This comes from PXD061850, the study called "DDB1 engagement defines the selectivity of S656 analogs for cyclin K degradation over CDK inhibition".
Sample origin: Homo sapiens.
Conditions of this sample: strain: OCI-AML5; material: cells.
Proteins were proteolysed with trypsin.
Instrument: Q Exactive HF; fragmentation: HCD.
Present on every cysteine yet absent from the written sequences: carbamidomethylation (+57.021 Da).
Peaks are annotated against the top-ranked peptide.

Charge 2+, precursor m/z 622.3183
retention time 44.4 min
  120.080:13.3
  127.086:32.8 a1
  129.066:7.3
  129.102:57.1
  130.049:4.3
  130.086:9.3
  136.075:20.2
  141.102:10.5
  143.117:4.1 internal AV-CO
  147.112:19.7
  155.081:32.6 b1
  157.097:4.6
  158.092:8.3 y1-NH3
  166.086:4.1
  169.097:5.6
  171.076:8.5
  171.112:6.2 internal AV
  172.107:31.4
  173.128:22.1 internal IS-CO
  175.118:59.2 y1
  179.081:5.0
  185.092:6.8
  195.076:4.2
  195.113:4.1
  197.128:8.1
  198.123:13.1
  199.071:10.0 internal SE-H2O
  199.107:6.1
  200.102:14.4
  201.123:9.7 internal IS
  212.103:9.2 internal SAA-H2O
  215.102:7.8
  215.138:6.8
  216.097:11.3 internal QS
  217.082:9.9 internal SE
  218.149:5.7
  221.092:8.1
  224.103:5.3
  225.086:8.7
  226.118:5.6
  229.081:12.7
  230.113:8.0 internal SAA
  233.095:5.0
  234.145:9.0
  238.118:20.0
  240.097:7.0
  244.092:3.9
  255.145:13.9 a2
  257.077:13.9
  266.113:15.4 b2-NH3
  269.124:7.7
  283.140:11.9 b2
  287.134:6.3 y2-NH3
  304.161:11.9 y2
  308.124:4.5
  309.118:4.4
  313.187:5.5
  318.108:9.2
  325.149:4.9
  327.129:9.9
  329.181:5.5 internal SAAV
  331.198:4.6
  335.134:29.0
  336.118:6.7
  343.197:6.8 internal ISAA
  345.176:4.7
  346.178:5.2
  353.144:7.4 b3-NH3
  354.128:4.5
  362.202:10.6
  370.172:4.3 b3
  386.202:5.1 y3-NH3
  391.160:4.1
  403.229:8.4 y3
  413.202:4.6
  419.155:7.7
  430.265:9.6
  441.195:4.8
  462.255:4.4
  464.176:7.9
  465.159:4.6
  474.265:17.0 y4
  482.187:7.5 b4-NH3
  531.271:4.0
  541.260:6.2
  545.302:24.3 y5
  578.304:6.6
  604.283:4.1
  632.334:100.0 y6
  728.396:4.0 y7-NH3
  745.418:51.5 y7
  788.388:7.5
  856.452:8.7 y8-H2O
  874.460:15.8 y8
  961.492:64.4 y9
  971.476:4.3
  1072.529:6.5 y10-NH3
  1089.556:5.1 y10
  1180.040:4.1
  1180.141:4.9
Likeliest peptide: [Delta:H(2)C(2)]-QQSEISAAVER
Conf.: fairly confident
PTMs: an acetaldehyde adduct on the N-terminus
Precursor mass error: +1.3 ppm
Share of listed intensity explained: 52%
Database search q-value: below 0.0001
Taxon: Homo sapiens
Observed mass: 1242.622 Da